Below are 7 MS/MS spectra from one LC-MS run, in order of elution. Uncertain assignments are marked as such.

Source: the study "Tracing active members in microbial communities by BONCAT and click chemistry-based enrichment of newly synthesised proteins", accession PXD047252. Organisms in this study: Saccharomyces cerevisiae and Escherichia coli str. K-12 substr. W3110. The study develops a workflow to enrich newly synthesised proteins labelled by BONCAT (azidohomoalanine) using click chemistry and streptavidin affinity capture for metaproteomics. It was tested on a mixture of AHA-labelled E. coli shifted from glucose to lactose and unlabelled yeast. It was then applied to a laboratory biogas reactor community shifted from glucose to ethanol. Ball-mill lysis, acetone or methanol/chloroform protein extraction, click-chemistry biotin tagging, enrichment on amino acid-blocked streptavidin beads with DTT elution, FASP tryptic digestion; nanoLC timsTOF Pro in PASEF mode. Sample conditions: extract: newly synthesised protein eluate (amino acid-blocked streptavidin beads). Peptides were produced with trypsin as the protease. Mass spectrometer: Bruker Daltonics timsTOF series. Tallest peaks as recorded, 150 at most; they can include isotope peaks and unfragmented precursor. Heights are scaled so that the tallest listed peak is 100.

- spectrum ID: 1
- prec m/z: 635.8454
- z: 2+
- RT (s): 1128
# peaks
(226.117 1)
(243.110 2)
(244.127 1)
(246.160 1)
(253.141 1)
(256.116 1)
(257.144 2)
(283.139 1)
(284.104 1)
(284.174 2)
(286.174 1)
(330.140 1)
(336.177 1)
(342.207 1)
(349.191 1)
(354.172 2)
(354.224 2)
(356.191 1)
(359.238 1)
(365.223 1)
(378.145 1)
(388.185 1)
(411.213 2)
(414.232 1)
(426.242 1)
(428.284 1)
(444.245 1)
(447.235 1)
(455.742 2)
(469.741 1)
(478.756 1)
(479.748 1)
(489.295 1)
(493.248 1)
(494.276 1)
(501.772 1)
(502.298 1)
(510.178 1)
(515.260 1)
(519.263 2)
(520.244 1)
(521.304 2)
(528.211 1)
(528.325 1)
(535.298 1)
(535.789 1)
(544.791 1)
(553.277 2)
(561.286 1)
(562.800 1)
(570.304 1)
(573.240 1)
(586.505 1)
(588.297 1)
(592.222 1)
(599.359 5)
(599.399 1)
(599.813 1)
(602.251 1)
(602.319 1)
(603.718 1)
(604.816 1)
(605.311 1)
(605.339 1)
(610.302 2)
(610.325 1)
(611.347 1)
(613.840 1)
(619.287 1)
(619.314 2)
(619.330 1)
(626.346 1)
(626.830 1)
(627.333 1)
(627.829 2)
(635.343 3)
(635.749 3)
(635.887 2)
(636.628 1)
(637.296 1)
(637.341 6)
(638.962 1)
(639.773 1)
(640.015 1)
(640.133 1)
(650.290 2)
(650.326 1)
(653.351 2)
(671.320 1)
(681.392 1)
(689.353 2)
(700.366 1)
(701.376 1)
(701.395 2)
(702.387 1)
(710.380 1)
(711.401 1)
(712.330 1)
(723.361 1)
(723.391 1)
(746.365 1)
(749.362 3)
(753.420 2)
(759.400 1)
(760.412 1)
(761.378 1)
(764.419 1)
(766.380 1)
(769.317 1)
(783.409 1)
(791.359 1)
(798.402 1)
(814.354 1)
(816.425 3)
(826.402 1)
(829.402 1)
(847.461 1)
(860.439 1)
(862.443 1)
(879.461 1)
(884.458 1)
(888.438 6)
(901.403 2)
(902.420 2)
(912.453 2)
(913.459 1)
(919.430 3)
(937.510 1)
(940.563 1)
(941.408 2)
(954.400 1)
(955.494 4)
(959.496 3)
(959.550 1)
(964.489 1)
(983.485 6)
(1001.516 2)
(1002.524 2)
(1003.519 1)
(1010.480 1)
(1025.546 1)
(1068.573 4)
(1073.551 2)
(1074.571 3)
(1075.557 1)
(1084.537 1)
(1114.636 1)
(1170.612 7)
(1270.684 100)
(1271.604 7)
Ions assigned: 359.238 (y3+), 602.319 (y5+), 701.395 (y6+), 816.425 (y7+), 570.304 (b5+), 783.409 (b7+), 912.453 (b8+), 983.485 (b9+), 342.207 (y3-NH3+), 798.402 (y7-H2O+), 955.494 (y8-NH3+), 1068.573 (y9-NH3+), 553.277 (b5-NH3+), 766.380 (b7-NH3+), 884.458 (a8+), 626.830 (parent-H2O++), 1270.684 (parent+), 627.333 (parent-H2O++ isotope), 913.459 (b8+ isotope)
Match: GQLRDVNEAIR
Posterior probability: 0.80
Also possible: n/a

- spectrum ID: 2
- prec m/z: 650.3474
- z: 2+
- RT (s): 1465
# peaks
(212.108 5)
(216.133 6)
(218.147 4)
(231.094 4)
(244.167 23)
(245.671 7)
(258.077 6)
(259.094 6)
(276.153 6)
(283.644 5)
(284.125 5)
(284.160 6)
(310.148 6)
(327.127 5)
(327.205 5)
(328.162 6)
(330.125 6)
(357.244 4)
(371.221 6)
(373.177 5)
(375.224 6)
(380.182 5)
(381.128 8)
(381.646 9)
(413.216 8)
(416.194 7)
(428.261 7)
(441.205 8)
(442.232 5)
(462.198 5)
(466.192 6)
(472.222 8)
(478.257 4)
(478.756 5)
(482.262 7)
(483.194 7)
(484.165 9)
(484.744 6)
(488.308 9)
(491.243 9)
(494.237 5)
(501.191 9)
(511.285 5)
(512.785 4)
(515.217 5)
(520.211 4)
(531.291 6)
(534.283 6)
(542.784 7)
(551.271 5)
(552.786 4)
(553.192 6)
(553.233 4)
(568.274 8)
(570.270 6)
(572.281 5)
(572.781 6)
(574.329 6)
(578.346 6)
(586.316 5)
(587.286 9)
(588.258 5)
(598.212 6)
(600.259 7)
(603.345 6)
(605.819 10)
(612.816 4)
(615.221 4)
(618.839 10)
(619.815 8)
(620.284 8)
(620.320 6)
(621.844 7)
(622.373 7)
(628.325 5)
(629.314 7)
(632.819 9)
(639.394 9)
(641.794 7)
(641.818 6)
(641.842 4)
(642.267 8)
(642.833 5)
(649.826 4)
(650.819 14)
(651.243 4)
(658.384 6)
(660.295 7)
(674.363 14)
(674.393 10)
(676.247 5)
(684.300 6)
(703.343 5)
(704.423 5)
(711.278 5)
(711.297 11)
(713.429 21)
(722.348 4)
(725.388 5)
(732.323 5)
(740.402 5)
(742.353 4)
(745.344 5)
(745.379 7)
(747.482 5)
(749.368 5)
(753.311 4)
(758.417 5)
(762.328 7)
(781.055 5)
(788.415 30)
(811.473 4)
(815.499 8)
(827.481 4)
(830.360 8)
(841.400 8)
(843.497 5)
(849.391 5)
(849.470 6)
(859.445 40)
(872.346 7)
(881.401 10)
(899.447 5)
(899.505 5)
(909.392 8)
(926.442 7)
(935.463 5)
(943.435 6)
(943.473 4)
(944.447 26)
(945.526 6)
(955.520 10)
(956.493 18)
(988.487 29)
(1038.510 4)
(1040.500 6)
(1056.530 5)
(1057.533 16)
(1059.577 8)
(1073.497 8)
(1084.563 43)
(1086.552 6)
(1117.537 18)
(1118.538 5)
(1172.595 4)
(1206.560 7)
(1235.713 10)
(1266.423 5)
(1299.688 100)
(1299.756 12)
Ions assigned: 244.167 (y2+), 357.244 (y3+), 713.429 (y6+), 956.493 (y8+), 478.756 (y8++), 1084.563 (y9+), 542.784 (y9++), 216.133 (b2+), 587.286 (b5+), 830.360 (b7+), 943.435 (b8+), 472.222 (b8++), 1056.530 (b9+), 413.216 (y7-NH3++), 534.283 (y9-NH3++), 441.205 (b4-NH3+), 1038.510 (b9-H2O+), 641.842 (parent-NH3++), 1299.688 (parent+)
Match: SKQNEENLLPK
Posterior probability: 0.95
Also possible: n/a
Modifications: none
Calculated monoisotopic mass: 1298.6830 Da
Stretches of unproven order: S1-K2, N4-E5, E6-N7, P10-K11

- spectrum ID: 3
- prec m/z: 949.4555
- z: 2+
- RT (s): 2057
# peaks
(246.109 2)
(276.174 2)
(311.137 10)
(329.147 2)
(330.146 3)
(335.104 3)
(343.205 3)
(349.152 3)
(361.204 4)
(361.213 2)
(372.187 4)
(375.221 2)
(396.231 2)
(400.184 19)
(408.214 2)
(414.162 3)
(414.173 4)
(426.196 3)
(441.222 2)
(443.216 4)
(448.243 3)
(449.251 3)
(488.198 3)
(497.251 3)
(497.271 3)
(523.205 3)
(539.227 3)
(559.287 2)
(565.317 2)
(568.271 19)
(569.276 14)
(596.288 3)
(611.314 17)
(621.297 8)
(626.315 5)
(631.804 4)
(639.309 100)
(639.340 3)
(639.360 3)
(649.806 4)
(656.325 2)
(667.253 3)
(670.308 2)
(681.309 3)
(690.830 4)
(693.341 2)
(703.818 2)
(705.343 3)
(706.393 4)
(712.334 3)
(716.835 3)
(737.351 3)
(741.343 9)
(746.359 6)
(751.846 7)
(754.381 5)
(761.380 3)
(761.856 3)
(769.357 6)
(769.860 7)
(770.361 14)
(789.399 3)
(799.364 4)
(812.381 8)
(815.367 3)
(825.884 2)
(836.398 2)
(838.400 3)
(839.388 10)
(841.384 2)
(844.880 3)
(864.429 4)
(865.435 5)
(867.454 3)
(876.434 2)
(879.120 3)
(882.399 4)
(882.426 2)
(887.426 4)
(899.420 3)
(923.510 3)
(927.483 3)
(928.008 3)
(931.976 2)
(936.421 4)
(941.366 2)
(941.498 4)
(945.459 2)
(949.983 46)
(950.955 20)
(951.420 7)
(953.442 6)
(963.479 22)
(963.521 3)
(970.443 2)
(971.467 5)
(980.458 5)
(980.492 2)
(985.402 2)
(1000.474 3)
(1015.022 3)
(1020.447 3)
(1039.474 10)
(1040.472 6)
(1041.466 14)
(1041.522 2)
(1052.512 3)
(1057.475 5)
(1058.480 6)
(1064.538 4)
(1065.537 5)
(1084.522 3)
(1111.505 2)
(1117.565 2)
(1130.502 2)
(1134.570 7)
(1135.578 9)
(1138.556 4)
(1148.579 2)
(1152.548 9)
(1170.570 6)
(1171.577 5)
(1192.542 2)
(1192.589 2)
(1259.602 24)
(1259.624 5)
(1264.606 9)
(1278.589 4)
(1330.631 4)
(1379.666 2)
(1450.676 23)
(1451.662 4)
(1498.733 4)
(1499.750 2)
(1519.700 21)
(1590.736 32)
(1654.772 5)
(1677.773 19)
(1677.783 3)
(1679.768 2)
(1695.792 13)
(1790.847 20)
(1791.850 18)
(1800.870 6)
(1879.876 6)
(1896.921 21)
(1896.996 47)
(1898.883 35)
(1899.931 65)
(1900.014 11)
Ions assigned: 361.204 (y4+), 448.243 (y5+), 1259.602 (y13+), 1330.631 (y14+), 1498.733 (y16+), 329.147 (b4+), 400.184 (b5+), 568.271 (b7+), 639.309 (b8+), 864.429 (b10+), 963.479 (b11+), 1064.538 (b12+), 1135.578 (b13+), 1264.606 (b14+), 1379.666 (b15+), 1450.676 (b16+), 1695.792 (b19+), 311.137 (b4-H2O+), 621.297 (b8-H2O+), 945.459 (b11-H2O+), 1117.565 (b13-H2O+), 1519.700 (b17-H2O+), 1590.736 (b18-H2O+), 1677.773 (b19-H2O+), 1790.847 (b20-H2O+), 372.187 (a5+), 611.314 (a8+), 246.109 (internal SAS), 497.271 (internal PQVTA), 626.315 (internal PQVTAE), 569.276 (b7+ isotope), 865.435 (b10+ isotope), 1065.537 (b12+ isotope), 1791.850 (b20-H2O+ isotope)
Match: AAGEAPAAPQVTAEDASASLA
Posterior probability: 0.99
Also possible: n/a
Modifications: none
Calculated monoisotopic mass: 1896.9065 Da
Stretches of unproven order: A1-E4, P6-A7, P9-Q10, A18-S19, L20-A21

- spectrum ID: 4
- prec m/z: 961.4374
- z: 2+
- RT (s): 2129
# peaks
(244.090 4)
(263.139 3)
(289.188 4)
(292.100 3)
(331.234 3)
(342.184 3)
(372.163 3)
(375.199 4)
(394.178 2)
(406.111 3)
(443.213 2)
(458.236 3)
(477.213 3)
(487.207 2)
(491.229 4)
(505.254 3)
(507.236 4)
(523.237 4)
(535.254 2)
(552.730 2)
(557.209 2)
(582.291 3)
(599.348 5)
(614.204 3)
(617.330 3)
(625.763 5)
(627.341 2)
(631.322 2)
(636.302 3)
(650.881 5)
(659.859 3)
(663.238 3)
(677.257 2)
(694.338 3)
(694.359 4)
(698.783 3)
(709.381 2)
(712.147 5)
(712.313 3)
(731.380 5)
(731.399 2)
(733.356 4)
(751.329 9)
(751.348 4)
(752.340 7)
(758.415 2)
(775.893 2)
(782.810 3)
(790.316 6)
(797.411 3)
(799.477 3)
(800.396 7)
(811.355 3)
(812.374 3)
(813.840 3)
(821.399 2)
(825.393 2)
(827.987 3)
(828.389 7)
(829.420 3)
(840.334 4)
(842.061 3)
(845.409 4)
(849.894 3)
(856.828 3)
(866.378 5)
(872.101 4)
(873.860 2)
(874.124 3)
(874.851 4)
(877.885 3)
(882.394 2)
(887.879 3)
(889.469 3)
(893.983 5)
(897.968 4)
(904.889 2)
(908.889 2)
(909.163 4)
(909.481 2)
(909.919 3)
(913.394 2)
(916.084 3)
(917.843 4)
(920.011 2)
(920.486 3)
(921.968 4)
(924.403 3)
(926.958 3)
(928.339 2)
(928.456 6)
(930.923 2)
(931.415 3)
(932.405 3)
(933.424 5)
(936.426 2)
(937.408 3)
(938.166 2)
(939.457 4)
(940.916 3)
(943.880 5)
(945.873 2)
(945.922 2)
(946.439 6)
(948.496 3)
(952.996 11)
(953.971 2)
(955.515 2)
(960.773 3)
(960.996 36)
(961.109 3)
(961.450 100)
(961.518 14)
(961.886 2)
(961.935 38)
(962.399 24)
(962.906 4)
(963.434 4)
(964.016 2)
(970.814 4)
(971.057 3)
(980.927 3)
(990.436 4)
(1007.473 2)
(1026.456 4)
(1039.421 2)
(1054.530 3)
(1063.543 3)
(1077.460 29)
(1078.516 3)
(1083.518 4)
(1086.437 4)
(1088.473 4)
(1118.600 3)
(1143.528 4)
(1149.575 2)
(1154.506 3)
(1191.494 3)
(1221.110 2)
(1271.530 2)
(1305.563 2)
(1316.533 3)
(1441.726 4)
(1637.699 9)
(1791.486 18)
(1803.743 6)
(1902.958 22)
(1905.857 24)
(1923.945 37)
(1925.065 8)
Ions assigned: 491.229 (y4+), 751.348 (y6+), 1077.460 (y9+), 1191.494 (y10+), 1305.563 (y11+), 904.889 (y15++), 617.330 (b5+), 731.380 (b6+), 845.409 (b7+), 828.389 (b7-NH3+), 1154.506 (b10-NH3+)
Match: LLDQFNNPDNPYAHYT
Posterior probability: 0.65
Also possible: n/a

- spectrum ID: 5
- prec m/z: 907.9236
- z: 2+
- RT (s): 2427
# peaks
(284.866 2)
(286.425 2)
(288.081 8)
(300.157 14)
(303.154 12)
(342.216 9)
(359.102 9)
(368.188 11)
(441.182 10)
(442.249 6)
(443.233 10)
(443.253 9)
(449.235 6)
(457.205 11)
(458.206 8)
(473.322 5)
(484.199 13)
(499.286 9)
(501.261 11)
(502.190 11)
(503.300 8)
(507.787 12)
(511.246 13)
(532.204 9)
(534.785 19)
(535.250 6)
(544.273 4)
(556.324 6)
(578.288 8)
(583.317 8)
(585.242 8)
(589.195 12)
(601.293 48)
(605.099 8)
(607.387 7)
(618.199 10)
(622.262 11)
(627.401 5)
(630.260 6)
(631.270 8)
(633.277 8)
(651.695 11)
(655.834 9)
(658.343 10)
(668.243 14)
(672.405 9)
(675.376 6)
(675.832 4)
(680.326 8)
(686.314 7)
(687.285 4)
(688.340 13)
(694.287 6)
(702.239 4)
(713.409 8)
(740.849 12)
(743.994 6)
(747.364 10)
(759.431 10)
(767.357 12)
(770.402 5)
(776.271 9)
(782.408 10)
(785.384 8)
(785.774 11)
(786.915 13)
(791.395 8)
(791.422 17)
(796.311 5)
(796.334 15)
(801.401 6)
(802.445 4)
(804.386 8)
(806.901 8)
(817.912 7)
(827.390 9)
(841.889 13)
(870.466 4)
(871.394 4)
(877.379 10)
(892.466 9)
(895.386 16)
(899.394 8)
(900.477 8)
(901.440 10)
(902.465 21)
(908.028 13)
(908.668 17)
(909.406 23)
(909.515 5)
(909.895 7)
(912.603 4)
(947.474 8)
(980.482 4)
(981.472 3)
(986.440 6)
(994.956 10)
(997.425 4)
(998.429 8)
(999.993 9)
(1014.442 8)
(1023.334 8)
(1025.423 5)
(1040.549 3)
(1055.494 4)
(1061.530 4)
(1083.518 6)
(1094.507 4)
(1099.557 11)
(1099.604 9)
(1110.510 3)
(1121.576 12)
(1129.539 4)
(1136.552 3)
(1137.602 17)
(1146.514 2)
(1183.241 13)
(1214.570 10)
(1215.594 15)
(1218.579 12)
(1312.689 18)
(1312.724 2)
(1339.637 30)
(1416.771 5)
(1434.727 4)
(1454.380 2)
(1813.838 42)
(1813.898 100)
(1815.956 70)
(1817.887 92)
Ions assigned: 601.293 (y6+), 688.340 (y7+), 801.401 (y8+), 902.465 (y9+), 1014.442 (b9+), 1214.570 (b11+), 796.311 (b7-H2O+), 895.386 (b8-H2O+)
Match: YTFDGETVTLSPSQGVN
Posterior probability: 0.85
Also possible: n/a
Modifications: none
Calculated monoisotopic mass: 1813.8370 Da
Stretches of unproven order: Y1-V8, P12-N17

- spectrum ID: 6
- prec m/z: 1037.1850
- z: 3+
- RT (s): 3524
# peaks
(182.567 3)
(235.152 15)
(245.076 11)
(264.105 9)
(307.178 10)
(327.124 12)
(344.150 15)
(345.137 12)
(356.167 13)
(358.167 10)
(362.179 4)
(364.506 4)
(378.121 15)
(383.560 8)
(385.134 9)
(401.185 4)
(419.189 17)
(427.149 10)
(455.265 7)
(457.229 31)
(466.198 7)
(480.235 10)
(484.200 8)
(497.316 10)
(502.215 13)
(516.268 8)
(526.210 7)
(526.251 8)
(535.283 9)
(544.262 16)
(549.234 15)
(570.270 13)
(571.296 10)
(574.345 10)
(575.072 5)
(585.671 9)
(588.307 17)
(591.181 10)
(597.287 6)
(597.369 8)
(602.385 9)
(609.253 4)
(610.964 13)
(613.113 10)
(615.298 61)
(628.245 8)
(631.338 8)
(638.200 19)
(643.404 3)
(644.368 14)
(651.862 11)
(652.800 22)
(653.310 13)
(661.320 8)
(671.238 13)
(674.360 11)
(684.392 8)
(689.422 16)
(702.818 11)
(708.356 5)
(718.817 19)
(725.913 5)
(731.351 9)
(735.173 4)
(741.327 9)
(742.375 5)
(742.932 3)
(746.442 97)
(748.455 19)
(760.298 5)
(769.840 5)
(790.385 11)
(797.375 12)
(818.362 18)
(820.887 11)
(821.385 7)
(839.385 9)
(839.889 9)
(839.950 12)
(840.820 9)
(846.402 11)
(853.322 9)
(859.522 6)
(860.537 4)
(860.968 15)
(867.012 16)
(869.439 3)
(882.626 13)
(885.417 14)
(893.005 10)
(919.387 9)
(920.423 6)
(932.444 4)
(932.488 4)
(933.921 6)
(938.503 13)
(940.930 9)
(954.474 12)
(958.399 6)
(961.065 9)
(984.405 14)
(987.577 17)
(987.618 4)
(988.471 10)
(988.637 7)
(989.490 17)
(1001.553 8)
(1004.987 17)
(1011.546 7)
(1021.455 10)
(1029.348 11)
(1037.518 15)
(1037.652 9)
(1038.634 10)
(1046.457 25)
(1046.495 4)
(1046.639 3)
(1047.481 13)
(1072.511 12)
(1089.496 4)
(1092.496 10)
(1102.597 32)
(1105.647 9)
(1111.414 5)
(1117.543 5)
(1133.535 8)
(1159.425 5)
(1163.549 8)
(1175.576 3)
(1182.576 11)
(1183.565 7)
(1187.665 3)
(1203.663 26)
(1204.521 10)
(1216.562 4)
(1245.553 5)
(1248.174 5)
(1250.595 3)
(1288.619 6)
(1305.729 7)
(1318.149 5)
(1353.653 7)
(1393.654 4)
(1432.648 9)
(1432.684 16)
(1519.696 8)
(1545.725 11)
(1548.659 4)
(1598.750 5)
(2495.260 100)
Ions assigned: 602.385 (y5+), 689.422 (y6+), 746.442 (y7+), 859.522 (y8+), 987.577 (y9+), 1102.597 (y10+), 1203.663 (y11+), 651.862 (y12++), 2495.260 (y22+), 344.150 (b3+), 457.229 (b4+), 544.262 (b5+), 615.298 (b6+), 1117.543 (b10+), 1432.648 (b13+), 1545.725 (b14+), 1318.149 (y24-H2O++), 526.251 (b5-H2O+), 597.287 (b6-H2O+), 516.268 (a5+)
Match: VDELSAPYLEDAEIDFVTDQLGSQLTLK
Posterior probability: 0.90
Also possible: n/a
Modifications: none
Calculated monoisotopic mass: 3108.5391 Da
Stretches of unproven order: V1-E3, P7-E10, D11-E13, D15-F16, Q24-K28

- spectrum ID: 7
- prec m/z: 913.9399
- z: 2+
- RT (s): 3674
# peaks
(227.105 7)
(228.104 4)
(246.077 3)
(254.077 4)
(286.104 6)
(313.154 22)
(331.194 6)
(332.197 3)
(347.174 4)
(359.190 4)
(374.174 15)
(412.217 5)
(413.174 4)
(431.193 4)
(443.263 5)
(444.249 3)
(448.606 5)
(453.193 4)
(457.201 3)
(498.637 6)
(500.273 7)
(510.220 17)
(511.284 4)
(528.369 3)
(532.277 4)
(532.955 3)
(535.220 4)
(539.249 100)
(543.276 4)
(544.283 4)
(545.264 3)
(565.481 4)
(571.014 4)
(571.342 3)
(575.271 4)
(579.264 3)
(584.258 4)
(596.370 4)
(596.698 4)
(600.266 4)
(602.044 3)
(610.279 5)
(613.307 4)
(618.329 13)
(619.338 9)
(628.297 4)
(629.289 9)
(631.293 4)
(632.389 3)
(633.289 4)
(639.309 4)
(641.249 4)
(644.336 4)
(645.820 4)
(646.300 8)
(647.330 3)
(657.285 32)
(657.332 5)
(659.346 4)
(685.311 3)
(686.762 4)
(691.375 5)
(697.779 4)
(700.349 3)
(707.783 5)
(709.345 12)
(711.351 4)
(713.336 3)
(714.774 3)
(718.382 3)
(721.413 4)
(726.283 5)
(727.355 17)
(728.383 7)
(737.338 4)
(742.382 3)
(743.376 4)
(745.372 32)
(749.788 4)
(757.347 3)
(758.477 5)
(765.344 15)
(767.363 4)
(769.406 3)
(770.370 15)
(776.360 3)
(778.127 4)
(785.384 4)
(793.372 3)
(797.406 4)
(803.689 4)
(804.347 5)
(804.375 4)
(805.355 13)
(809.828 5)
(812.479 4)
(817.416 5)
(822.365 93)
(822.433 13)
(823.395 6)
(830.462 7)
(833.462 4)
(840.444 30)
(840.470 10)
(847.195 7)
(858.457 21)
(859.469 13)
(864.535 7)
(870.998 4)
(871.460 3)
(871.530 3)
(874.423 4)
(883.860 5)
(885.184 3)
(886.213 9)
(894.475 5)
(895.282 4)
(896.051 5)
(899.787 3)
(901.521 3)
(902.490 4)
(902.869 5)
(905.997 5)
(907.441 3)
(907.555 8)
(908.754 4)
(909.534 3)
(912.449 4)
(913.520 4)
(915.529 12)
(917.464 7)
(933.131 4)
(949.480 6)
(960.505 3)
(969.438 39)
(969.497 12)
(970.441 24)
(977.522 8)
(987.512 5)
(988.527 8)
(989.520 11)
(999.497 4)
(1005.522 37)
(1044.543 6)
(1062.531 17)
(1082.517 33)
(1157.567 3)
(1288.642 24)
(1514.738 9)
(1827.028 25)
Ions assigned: 313.154 (y2+), 539.249 (y4+), 765.344 (y6+), 822.365 (y7+), 969.438 (y8+), 1082.517 (y9+), 359.190 (b4+), 646.300 (b7+), 745.372 (b8+), 858.457 (b9+), 1005.522 (b10+), 1288.642 (b13+), 1514.738 (b15+), 804.347 (y7-H2O+), 412.217 (b5-H2O+), 628.297 (b7-H2O+), 727.355 (b8-H2O+), 840.444 (b9-H2O+), 987.512 (b10-H2O+), 1044.543 (b11-H2O+), 331.194 (a4+), 830.462 (a9+), 977.522 (a10+), 374.174 (internal PEF), 431.193 (internal FGPE), 600.266 (internal PEPEF), 970.441 (y8+ isotope)
Match: STGIADTVLFGPEPEFF
Posterior probability: 0.90
Also possible: n/a
Modifications: none
Calculated monoisotopic mass: 1825.8774 Da
Stretches of unproven order: S1-I4, A5-T7, P12-E13, P14-E15